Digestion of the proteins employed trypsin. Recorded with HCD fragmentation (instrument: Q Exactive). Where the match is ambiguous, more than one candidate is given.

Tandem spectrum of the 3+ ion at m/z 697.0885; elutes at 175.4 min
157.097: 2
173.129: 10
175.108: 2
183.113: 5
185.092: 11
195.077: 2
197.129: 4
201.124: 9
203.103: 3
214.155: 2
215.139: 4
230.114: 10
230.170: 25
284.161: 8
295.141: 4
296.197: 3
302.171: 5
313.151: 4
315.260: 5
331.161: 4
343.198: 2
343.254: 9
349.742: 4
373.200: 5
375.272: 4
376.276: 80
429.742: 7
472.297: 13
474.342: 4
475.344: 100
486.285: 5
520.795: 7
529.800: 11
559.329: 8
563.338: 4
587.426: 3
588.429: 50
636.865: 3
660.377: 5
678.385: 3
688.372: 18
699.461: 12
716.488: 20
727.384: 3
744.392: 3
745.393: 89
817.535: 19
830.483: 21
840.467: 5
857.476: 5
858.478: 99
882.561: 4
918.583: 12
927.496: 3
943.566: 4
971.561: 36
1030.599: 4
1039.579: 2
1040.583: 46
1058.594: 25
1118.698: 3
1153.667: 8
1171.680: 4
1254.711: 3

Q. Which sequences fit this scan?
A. (+229.16)-IESEGLLSLTTQLVK(+229.16)
Confidence in the match: 99%

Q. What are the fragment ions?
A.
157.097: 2 unassigned
173.129: 10 internal-LS-CO
175.108: 2 internal-TT-CO
183.113: 5 internal-LS-H2O
185.092: 11 internal-TT-H2O
195.077: 2 unassigned
197.129: 4 internal-LT-H2O
201.124: 9 internal-LS
203.103: 3 internal-TT
214.155: 2 unassigned
215.139: 4 internal-LT
230.114: 10 internal-TQ
230.170: 25 intact tag
284.161: 8 internal-SLT-H2O
295.141: 4 unassigned
296.197: 3 unassigned
302.171: 5 internal-SLT
313.151: 4 internal-TTQ-H2O
315.260: 5 a1
331.161: 4 internal-TTQ
343.198: 2 internal-TQL
343.254: 9 b1
349.742: 4 unassigned
373.200: 5 unassigned
375.272: 4 unassigned
376.276: 80 y1
429.742: 7 unassigned
472.297: 13 b2
474.342: 4 unassigned
475.344: 100 y2
486.285: 5 unassigned
520.795: 7 unassigned
529.800: 11 unassigned
559.329: 8 b3
563.338: 4 unassigned
587.426: 3 unassigned
588.429: 50 y3
636.865: 3 unassigned
660.377: 5 a4
678.385: 3 unassigned
688.372: 18 b4
699.461: 12 y4-NH3
716.488: 20 y4
727.384: 3 b5-H2O
744.392: 3 unassigned
745.393: 89 b5
817.535: 19 y5
830.483: 21 a6
840.467: 5 b6-H2O
857.476: 5 unassigned
858.478: 99 b6
882.561: 4 unassigned
918.583: 12 y6
927.496: 3 unassigned
943.566: 4 a7
971.561: 36 b7
1030.599: 4 a8
1039.579: 2 unassigned
1040.583: 46 b8-H2O
1058.594: 25 b8
1118.698: 3 y8
1153.667: 8 b9-H2O
1171.680: 4 b9
1254.711: 3 b10-H2O

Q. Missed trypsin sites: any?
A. None present.